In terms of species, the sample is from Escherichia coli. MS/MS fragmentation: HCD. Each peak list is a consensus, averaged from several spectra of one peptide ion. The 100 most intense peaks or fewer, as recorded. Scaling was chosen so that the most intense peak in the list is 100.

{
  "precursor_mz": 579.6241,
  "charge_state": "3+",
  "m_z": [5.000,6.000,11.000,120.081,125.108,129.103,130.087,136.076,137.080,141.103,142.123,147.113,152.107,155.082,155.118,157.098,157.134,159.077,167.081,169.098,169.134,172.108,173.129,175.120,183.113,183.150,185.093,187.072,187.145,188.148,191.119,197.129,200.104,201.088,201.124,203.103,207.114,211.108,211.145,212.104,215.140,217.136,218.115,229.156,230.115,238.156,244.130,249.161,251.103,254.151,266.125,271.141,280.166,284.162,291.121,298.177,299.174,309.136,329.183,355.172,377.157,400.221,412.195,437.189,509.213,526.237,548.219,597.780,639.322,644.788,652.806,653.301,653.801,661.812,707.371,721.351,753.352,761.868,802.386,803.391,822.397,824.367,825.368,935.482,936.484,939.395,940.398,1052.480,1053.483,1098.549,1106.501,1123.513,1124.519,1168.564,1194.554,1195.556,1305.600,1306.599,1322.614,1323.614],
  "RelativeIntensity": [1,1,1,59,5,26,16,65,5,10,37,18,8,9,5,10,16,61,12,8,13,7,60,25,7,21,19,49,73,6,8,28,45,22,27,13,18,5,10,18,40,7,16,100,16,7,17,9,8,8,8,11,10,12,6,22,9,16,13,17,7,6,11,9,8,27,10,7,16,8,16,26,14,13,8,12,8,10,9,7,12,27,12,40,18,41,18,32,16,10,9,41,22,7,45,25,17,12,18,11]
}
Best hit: ITTVQAAIDYINGHQA plus a sodium ion in place of a proton (+21.982 Da), site not determined
Confidence in the match: 99%
From protein: Acyl carrier protein (acpP, P0A6A8)
Species: Escherichia coli
Fragment ions:
218.12 y(2)
355.17 y(3)
412.20 y(4)
526.24 y(5)
639.32 y(6)
802.39 y(7)
939.40 y(8)
1052.48 y(9)
1123.51 y(10)
1194.55 y(11)
597.78 y(11)++
1322.61 y(12)
661.81 y(12)++
761.87 y(14)++
215.14 b(2)
935.48 b(9)
1098.55 b(10)
200.10 y(2)-H2O
201.09 y(2)-NH3
509.21 y(5)-NH3
1106.50 y(10)-NH3
652.81 y(12)-H2O++
653.30 y(12)-NH3++
753.35 y(14)-NH3++
197.13 b(2)-H2O
298.18 b(3)-H2O
187.15 a(2)
173.13 int(TV-CO)
183.11 int(TV-H2O)
185.09 int(TT-H2O)
201.12 int(TV)
203.10 int(TT)
251.10 int(ID[Cation:Na])
266.13 int(HQ)
271.14 int(QAA)
299.17 int(VQA)
309.14 int(NGH)
329.18 int(TVQ)
400.22 int(TVQA)
437.19 int(NGHQ)
136.08 imm. Y
137.08 imm. Y iso1
188.15 a(2) iso1
653.80 y(12)-NH3++ iso1
803.39 y(7) iso1
936.48 b(9) iso1
940.40 y(8) iso1
1053.48 y(9) iso1
1124.52 y(10) iso1
1195.56 y(11) iso1
1323.61 y(12) iso1